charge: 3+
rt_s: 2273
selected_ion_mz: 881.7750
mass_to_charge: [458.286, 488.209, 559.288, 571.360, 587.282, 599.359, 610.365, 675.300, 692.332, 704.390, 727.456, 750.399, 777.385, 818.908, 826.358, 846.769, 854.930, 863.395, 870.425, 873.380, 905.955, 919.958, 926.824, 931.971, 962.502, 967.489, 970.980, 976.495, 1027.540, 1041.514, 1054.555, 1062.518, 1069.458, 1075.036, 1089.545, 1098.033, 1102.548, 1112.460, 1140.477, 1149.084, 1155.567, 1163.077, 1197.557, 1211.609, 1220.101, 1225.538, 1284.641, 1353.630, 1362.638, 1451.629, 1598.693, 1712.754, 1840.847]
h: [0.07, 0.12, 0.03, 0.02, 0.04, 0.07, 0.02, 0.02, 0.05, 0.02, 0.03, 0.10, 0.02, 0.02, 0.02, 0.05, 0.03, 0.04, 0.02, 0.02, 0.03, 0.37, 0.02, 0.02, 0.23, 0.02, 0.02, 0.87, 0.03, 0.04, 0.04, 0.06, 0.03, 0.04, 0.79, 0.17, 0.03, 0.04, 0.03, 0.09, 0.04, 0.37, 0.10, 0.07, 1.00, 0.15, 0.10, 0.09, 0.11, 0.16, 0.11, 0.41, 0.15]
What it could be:
#1 MLAGLLKPDDTEGPDREIPEFNVS - 90%
Calculated mass: 2642.2898 Da
Intensity explained: 58%
Backbone bonds with an ion: 10 of 23
From protein: ABC transporter E family member 2 (ABCE2, Q8LPJ4)
Location: 393-416
Termini: one end was not made by the enzyme
Ions assigned:
| m/z | ion |
|---|---|
| 692.332 | y6 |
| 599.359 | b6 |
| 727.456 | b7 +K |
| 1054.555 | b10 +PDD |
| 1284.641 | b12 +TE |
| 777.385 | b15^2 +GPD |
| 919.958 | b17^2 +RE |
| 976.495 | b18^2 +I |
| 1089.545 | b20^2 +PE |
| 1163.077 | b21^2 +F |
| 1220.101 | b22^2 +N |
| 675.300 | y6-NH3 |
| 1155.567 | y21-H2O^2 |
| 967.489 | b18-H2O^2 |
| 587.282 | int. PEFNV |

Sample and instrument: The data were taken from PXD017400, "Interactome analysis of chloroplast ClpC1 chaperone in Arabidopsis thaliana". Sample from Arabidopsis thaliana. Sample conditions: material: rosette leaf, StrepTactin affinity eluate. The proteins had been digested by trypsin. The instrument was Q Exactive.